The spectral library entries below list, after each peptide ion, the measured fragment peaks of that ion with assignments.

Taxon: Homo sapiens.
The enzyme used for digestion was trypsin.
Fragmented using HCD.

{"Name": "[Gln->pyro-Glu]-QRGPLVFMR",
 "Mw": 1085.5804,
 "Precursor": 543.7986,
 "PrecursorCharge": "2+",
 "mz_array": [110.07, 112.09, 113.07, 115.09, 116.07, 120.08, 120.09, 127.09, 129.10, 130.09, 130.10, 132.10, 133.04, 136.08, 147.11, 155.08, 157.11, 158.09, 169.13, 171.15, 174.07, 175.12, 179.05, 181.10, 183.15, 185.17, 197.13, 199.14, 199.18, 200.14, 203.12, 208.11, 209.09, 211.14, 226.12, 227.17, 233.10, 237.12, 240.15, 240.17, 251.12, 268.14, 268.17, 279.12, 289.13, 297.17, 303.11, 306.16, 308.14, 310.21, 314.17, 325.16, 335.18, 339.24, 348.17, 367.23, 376.27, 377.19, 405.19, 436.20, 450.20, 453.23, 455.23, 473.25, 478.27, 490.28, 507.31, 515.26, 518.27, 521.23, 535.30, 549.29, 552.30, 589.35, 606.37, 617.34, 618.36, 634.37, 636.36, 640.30, 654.37, 661.38, 662.36, 665.38, 753.44, 761.43, 762.43, 780.45, 781.44, 783.43, 802.44, 819.46, 858.49, 884.48, 890.50, 912.48, 929.51, 930.49, 1027.53, 1028.52],
 "intensity_array": [2, 15, 1, 11, 6, 41, 1, 6, 9, 4, 4, 1, 1, 8, 7, 9, 2, 22, 16, 7, 8, 100, 2, 3, 7, 2, 12, 3, 15, 1, 3, 2, 13, 4, 5, 4, 1, 3, 22, 5, 10, 79, 6, 6, 28, 9, 2, 19, 6, 5, 3, 18, 3, 4, 2, 4, 3, 4, 36, 24, 6, 81, 3, 1, 6, 27, 11, 5, 18, 2, 23, 4, 50, 4, 20, 7, 3, 56, 5, 1, 4, 2, 13, 18, 13, 2, 28, 1, 45, 4, 3, 76, 8, 25, 6, 30, 1, 13, 2, 1],
 "annotation": ["", "Imm-R-17", "", "", "", "Imm-F", "", "int(GP-28)", "", "", "", "", "", "", "", "int(GP)", "y1-18", "y1-17", "", "", "", "y1", "", "", "int(PL-28)", "", "", "", "", "", "", "", "", "int(PL)", "", "", "", "", "a2", "", "int(FM-28)", "b2", "int(GPL)", "int(FM)", "y2-17", "a3", "", "y2", "b3-17", "int(PLV)", "", "b3", "", "", "", "int(GPLV)", "", "", "b4-17", "y3-17", "", "y3", "", "", "", "", "", "", "b5-17", "", "b5", "", "y4", "", "a6", "b6-17", "", "b6", "", "", "", "", "", "y5", "a7", "", "y6", "", "b7", "", "y7-17", "y7", "", "a8", "", "b8", "", "", "", ""]}
Match probability: 99%

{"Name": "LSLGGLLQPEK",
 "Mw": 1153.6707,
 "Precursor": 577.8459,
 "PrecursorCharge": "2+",
 "mz_array": [101.07, 102.06, 104.05, 110.07, 115.09, 120.08, 125.11, 129.07, 129.10, 130.09, 136.08, 141.10, 143.12, 145.10, 147.11, 155.08, 155.12, 157.13, 167.08, 169.10, 169.13, 171.11, 173.09, 173.13, 175.12, 183.11, 183.15, 185.13, 185.17, 187.11, 187.14, 189.09, 197.13, 199.11, 201.12, 213.09, 213.16, 215.14, 217.14, 218.15, 223.15, 227.10, 228.14, 229.12, 242.15, 243.14, 244.17, 258.15, 260.20, 270.11, 276.16, 284.20, 287.14, 294.18, 296.20, 297.16, 300.19, 313.22, 315.17, 341.22, 351.21, 355.20, 365.22, 373.21, 385.14, 387.19, 400.26, 410.24, 452.25, 469.28, 483.26, 484.24, 489.24, 498.22, 501.27, 513.34, 523.33, 541.34, 550.30, 557.37, 573.27, 590.29, 604.34, 607.35, 614.35, 651.38, 656.29, 669.40, 703.37, 727.43, 784.46, 816.40, 834.42, 841.48, 861.47, 880.40, 898.42, 954.57, 963.45, 1041.60],
 "intensity_array": [8, 16, 18, 6, 3, 30, 5, 3, 29, 25, 9, 3, 16, 23, 38, 3, 6, 3, 2, 2, 5, 16, 20, 58, 14, 12, 5, 3, 12, 3, 3, 3, 7, 8, 51, 7, 3, 8, 8, 3, 2, 12, 22, 4, 9, 6, 2, 12, 6, 6, 3, 7, 3, 6, 16, 7, 3, 12, 5, 15, 3, 9, 3, 100, 6, 3, 6, 12, 3, 2, 9, 18, 30, 2, 8, 3, 6, 5, 8, 6, 3, 50, 3, 4, 19, 3, 6, 5, 22, 7, 25, 3, 16, 76, 4, 2, 6, 24, 3, 20],
 "annotation": ["Imm-Q", "Imm-E", "", "", "", "", "", "", "y1-18", "y1-17", "", "", "int(LG-28)", "", "y1", "", "", "", "", "", "", "int(LG)", "", "a2", "", "b2-18", "", "", "", "", "", "", "", "int(PE-28)", "b2", "", "", "", "", "", "", "int(PE)", "int(LGG)", "", "int(LQ)", "", "", "y2-18", "", "", "y2", "int(GLL)", "", "", "b3-18", "", "", "", "int(SLGG)", "int(LGGL)", "", "y3-18", "", "y3", "", "", "", "b5-18", "", "", "y4-18", "y4-17", "", "", "y4", "a6", "b6-18", "b6", "", "", "", "", "", "", "y5", "", "", "", "", "y6", "y7", "", "", "y8", "", "", "", "y9", "", "y10"]}
Match probability: 99%

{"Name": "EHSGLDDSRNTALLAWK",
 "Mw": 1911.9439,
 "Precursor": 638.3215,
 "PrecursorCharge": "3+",
 "mz_array": [110.07, 120.08, 129.10, 130.07, 130.09, 132.08, 147.11, 156.08, 159.09, 166.06, 176.08, 204.08, 215.14, 221.10, 225.10, 239.11, 249.10, 250.08, 258.12, 267.11, 288.17, 296.15, 298.15, 316.17, 324.15, 333.19, 336.13, 348.67, 354.14, 375.14, 393.15, 404.23, 478.24, 506.24, 517.31, 524.25, 544.31, 560.96, 561.29, 565.78, 568.27, 580.33, 588.75, 589.31, 589.64, 595.31, 595.64, 597.77, 620.64, 621.27, 624.27, 625.26, 626.32, 626.65, 630.39, 632.32, 633.30, 633.78, 634.29, 642.29, 680.82, 689.82, 695.36, 696.34, 698.83, 718.28, 726.36, 736.29, 737.86, 746.36, 746.87, 751.90, 752.40, 754.30, 755.38, 755.87, 756.36, 772.88, 773.38, 780.41, 781.90, 782.39, 790.89, 791.39, 795.40, 814.93, 815.43, 823.93, 827.48, 886.47, 1013.55, 1017.46, 1035.55, 1130.54, 1227.64, 1243.64, 1244.63, 1286.66, 1314.67, 1500.75],
 "intensity_array": [13, 3, 17, 3, 19, 3, 28, 3, 55, 6, 5, 4, 3, 33, 4, 8, 57, 9, 4, 67, 7, 3, 4, 7, 5, 38, 21, 5, 10, 3, 8, 18, 6, 5, 6, 3, 3, 3, 5, 6, 4, 90, 3, 7, 6, 18, 25, 7, 3, 4, 9, 6, 23, 31, 4, 63, 19, 12, 8, 12, 5, 20, 11, 8, 16, 4, 5, 15, 4, 6, 7, 4, 5, 11, 11, 10, 5, 5, 14, 32, 11, 6, 8, 9, 9, 6, 8, 100, 11, 5, 3, 3, 3, 8, 7, 8, 8, 3, 20, 4],
 "annotation": ["Imm-H", "", "y1-18", "", "y1-17", "", "y1", "", "Imm-W", "", "", "", "", "", "int(HS)", "a2", "b2-18", "", "int(AW)", "b2", "", "", "", "y2-17", "", "y2", "b3-18", "", "b3", "", "b4-18", "y3", "", "b5-18", "y4", "b5", "", "", "", "", "", "y10^2", "", "", "", "y16^3", "y16^3 isotope", "b11-18^2", "", "b6-18", "", "", "", "", "", "parent-18^3", "", "", "", "b12^2", "", "b13-18^2", "y12^2", "", "b13^2", "", "", "b7-18", "", "b14-18^2", "b14-18^2 isotope", "y13^2", "y13^2 isotope", "b7", "", "", "", "", "", "y14^2", "", "", "b15^2", "b15^2 isotope", "", "y15-18^2", "y15-18^2 isotope", "y15^2", "", "", "", "", "", "", "", "", "", "", "", ""]}
Match probability: 99%

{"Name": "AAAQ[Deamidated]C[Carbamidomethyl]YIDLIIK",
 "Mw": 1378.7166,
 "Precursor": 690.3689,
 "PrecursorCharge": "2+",
 "mz_array": [101.07, 102.06, 108.93, 115.09, 117.96, 118.03, 120.08, 129.10, 130.09, 133.04, 133.09, 136.08, 141.10, 143.08, 143.12, 144.05, 147.10, 147.11, 155.08, 169.10, 171.11, 173.13, 175.12, 183.08, 183.15, 185.17, 199.18, 200.10, 201.12, 211.14, 214.12, 215.14, 223.52, 226.12, 227.17, 229.12, 229.16, 231.15, 242.19, 245.06, 260.20, 262.09, 271.14, 277.16, 282.15, 292.10, 297.09, 325.09, 329.19, 342.14, 342.20, 361.12, 373.28, 392.18, 399.23, 411.15, 428.27, 436.12, 455.29, 465.24, 486.37, 487.37, 505.27, 527.33, 545.29, 553.20, 558.22, 574.81, 575.31, 601.39, 602.30, 618.35, 632.50, 660.31, 664.23, 666.28, 697.34, 714.48, 777.32, 779.36, 783.36, 869.48, 877.54, 890.42, 1038.56, 1079.53, 1149.59, 1150.59, 1166.61, 1237.66],
 "intensity_array": [19, 3, 3, 51, 3, 6, 37, 25, 19, 8, 8, 43, 5, 100, 4, 3, 5, 48, 8, 28, 4, 5, 16, 24, 14, 8, 5, 69, 21, 5, 39, 4, 3, 6, 4, 28, 4, 22, 5, 5, 32, 6, 6, 6, 4, 4, 5, 5, 28, 4, 17, 15, 7, 5, 5, 7, 8, 6, 8, 4, 19, 5, 5, 7, 5, 9, 6, 23, 28, 26, 26, 5, 4, 5, 7, 24, 5, 36, 5, 13, 5, 8, 47, 4, 90, 5, 20, 24, 14, 5],
 "annotation": ["", "", "", "a2", "", "", "", "y1-18", "y1-17", "Imm-C(cam)", "", "Imm-Y", "", "b2", "", "", "", "y1", "", "", "", "", "", "", "", "", "", "", "", "", "b3", "", "", "", "", "", "", "", "y2-18", "", "y2", "", "", "", "", "", "", "", "", "", "int(IDL)", "int(AQ[Deamidated]C[Carbamidomethyl])", "y3", "int(YID)", "", "", "", "", "int(IDLI)", "", "y4", "", "int(YIDL)", "", "", "", "", "y9-18^2", "y9-18^2 isotope", "y5", "", "", "", "", "", "", "", "y6", "", "", "", "", "y7", "", "", "", "y9-17", "y9-17 isotope", "y9", "y10"]}
Match probability: 99%

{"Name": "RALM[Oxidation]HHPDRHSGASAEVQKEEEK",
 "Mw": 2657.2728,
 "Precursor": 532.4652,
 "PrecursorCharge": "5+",
 "mz_array": [110.07, 129.07, 129.10, 130.09, 131.08, 147.11, 149.05, 159.08, 167.06, 169.10, 175.12, 185.13, 195.11, 199.11, 201.09, 202.08, 213.09, 213.99, 217.12, 221.08, 225.04, 227.10, 228.13, 231.10, 235.12, 239.10, 239.15, 240.13, 241.08, 244.09, 245.11, 255.14, 258.10, 258.15, 259.09, 272.17, 273.12, 276.13, 276.16, 284.01, 288.12, 288.15, 295.10, 298.14, 299.06, 306.16, 313.11, 313.23, 324.16, 341.23, 344.16, 348.15, 351.17, 360.14, 364.16, 367.20, 368.20, 369.12, 369.18, 386.21, 387.19, 395.19, 405.20, 412.22, 424.27, 429.24, 440.21, 455.97, 457.24, 465.96, 480.21, 486.25, 488.27, 489.22, 498.22, 504.26, 509.99, 514.24, 516.23, 516.30, 561.33, 597.33, 625.32, 634.82, 644.31, 662.34, 698.38, 721.34, 754.37, 762.38, 772.39, 773.37, 790.39, 820.36, 879.41, 889.46, 1008.45, 1018.51, 1107.50, 1771.99],
 "intensity_array": [91, 2, 61, 23, 2, 29, 2, 3, 8, 8, 2, 2, 8, 2, 2, 2, 2, 2, 2, 9, 13, 15, 6, 3, 67, 46, 6, 22, 3, 2, 12, 2, 2, 32, 6, 17, 2, 2, 30, 3, 2, 26, 11, 6, 16, 14, 5, 2, 2, 6, 3, 6, 6, 2, 2, 2, 2, 10, 8, 5, 16, 29, 7, 2, 2, 2, 2, 2, 9, 3, 3, 19, 8, 3, 2, 12, 7, 100, 16, 2, 30, 12, 43, 2, 3, 38, 2, 2, 2, 2, 6, 16, 17, 2, 3, 7, 9, 6, 2, 2],
 "annotation": ["Imm-H", "", "y1-18", "y1-17", "", "y1", "", "", "", "", "", "", "", "", "", "", "", "", "", "", "", "", "", "", "", "", "", "", "", "", "", "", "", "y2-18", "", "", "", "", "y2", "", "int(SAE)", "", "", "", "", "", "", "a3", "", "b3", "", "", "", "", "", "", "", "", "", "", "y3-18", "", "y3", "", "b4-64", "", "", "", "", "", "", "", "b4", "", "", "", "", "", "y4-18", "", "b5-64", "a5", "b5", "", "y12-17^2", "y5", "b6-64", "", "", "b6", "y6-18", "", "y6", "", "", "y7", "", "y8", "", ""]}
Match probability: 99%